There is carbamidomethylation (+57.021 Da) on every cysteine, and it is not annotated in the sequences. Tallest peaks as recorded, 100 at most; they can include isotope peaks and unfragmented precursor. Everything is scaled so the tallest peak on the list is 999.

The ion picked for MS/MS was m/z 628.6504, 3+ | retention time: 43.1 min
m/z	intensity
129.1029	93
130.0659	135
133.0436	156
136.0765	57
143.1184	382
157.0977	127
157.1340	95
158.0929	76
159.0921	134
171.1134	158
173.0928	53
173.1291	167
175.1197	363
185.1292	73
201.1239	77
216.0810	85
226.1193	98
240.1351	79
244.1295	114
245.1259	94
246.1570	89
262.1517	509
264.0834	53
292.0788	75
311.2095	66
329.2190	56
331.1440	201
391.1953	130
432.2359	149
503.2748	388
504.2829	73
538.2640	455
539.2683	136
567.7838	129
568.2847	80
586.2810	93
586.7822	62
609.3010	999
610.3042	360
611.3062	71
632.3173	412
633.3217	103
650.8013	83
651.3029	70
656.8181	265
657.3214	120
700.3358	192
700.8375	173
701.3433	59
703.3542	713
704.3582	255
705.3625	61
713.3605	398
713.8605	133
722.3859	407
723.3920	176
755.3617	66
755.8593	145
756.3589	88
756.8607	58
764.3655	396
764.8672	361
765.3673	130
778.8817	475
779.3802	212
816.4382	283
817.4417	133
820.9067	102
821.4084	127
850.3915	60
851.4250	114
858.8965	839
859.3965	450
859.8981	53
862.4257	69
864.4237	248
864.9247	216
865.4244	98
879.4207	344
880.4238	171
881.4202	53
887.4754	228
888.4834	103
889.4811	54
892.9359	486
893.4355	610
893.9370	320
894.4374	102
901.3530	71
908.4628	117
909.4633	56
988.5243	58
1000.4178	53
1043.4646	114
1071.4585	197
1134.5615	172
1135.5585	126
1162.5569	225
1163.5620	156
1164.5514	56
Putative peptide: VGSIQVESGPWLAFESR plus a sodium ion in place of a proton (+21.982 Da), site not determined - good
Protein match: Beta-crystallin B3 (CRYBB3, P26998)
Protein positions: 56-72
Neutral mass: 1882.929 Da
What each peak is: {"609.3010": "y5", "893.4355": "y16++ 13C", "262.1517": "y2", "892.9359": "y16++", "538.2640": "y4", "722.3859": "y6", "764.3655": "y13++", "175.1197": "y1", "764.8672": "y13++ 13C", "610.3042": "y5 13C", "879.4207": "b9", "893.9370": "y16++ 13C2", "864.4237": "y15++", "1162.5569": "b11", "864.9247": "y15++ 13C", "700.3358": "y12++", "723.3920": "y6 13C", "700.8375": "y12++ 13C", "1134.5615": "a11", "880.4238": "b9 13C", "1163.5620": "b11 13C", "755.8593": "y13-NH3++", "539.2683": "y4 13C", "159.0921": "immonium W", "391.1953": "y3", "765.3673": "y13++ 13C2", "157.0977": "b2", "821.4084": "y14++ 13C", "1135.5585": "a11 13C", "908.4628": "y7", "244.1295": "b3", "851.4250": "a9", "820.9067": "y14++", "894.4374": "y16++ 13C3", "865.4244": "y15++ 13C2", "226.1193": "b3-H2O", "245.1259": "y2-NH3", "129.1029": "a2", "756.3589": "y13-NH3++ 13C", "650.8013": "y11++", "158.0929": "y1-NH3", "611.3062": "y5 13C2", "651.3029": "y11++ 13C", "755.3617": "y13-H2O++", "701.3433": "y12++ 13C2", "756.8607": "y13-NH3++ 13C2", "909.4633": "y7 13C", "881.4202": "b9 13C2"}

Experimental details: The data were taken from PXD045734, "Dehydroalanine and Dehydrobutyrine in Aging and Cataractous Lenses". Sample species: Homo sapiens. The sample was digested using trypsin. Fragment spectra were generated by HCD and measured on Q Exactive.